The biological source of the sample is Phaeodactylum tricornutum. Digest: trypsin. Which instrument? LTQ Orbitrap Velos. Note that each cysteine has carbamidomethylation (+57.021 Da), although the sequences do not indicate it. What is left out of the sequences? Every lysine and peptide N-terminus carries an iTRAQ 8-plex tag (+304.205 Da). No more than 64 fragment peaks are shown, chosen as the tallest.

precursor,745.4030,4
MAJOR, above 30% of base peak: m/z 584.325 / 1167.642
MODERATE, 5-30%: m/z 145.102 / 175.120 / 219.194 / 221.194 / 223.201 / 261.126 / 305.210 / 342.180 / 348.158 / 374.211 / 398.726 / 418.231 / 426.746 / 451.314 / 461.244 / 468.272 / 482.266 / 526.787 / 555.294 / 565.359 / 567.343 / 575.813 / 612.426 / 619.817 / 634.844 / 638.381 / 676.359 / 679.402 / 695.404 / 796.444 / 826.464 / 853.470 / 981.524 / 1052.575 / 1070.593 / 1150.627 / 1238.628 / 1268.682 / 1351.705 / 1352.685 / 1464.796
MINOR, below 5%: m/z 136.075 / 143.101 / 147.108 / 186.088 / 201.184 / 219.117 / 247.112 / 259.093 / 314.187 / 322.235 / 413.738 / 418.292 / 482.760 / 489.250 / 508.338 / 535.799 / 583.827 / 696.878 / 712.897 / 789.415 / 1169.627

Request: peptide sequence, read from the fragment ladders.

In neutral form, the 4+ precursor at m/z 745.4030 has a mass of 2977.583 Da.

The y-ion series, read from the C-terminus, with a start of 19.018 (water plus a proton):
y1 451.314: +432.296 = K(+304.21)
y2 565.359: +114.045 = N
y3 679.402: +114.043 = N
y4 826.464: +147.062 = F
y6 1070.593: +244.129 = possibly F + P, or L/I + M (order not shown)
y7 1167.642: +97.049 = P
y8 1268.682: +101.040 = T
Mass difference, last y ion to MH+: 1709.91 = an unread stretch

Series: b; read from: N-terminus; start: a proton (1.007):
b1 468.272: +467.265 = Y with the terminal +304.21
b2 567.343: +99.071 = V
b3 638.381: +71.038 = A
b4 695.404: +57.023 = G
b5 796.444: +101.040 = T
b6 853.470: +57.026 = G
b7 981.524: +128.054 = Q
b8 1052.575: +71.051 = A
b10 1238.628: +186.053 = possibly A + D, or E + G (order not shown)
b11 1351.705: +113.077 = L/I
b12 1464.796: +113.091 = L/I

Given the precursor mass, the b ion at 1464.796 and the y ion at 1268.682 break bonds that are 246.12 apart: possibly F + V, or M(+15.99) + V (order not shown)

Partial sequence: YVAGTGQA<186.053>LL<246.12>TP<244.129>FNNK. Any L could be I.

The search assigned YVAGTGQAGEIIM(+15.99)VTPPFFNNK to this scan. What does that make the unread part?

186.053: GE, 186.064 by calculation
246.12: M(+15.99)V, 246.104 by calculation
244.129: PF, 244.121 by calculation
Total: 2977.583 Da calculated, 2977.583 Da from the precursor.

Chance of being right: 99%
Peak annotations:
136.08 → imm Y
186.09 → internal GQ
219.12 → internal M(+15.99)V-CO
247.11 → internal M(+15.99)V
261.13 → internal IM(+15.99)
305.21 → intact tag
342.18 → internal PPF
348.16 → internal M(+15.99)VT
374.21 → internal IIM(+15.99)
413.74 → y_4++
451.31 → y_1
461.24 → internal IM(+15.99)VT
468.27 → b_1
489.25 → internal PPFF
535.80 → y_6++
565.36 → y_2
567.34 → b_2
575.81 → y_7-NH3++
584.33 → y_7++
634.84 → y_8++
638.38 → b_3
679.40 → y_3
695.40 → b_4
796.44 → b_5
826.46 → y_4
853.47 → b_6
981.52 → b_7
1052.58 → b_8
1070.59 → y_6
1150.63 → y_7-NH3
1167.64 → y_7
1238.63 → b_10
1268.68 → y_8
1351.71 → b_11
1464.80 → b_12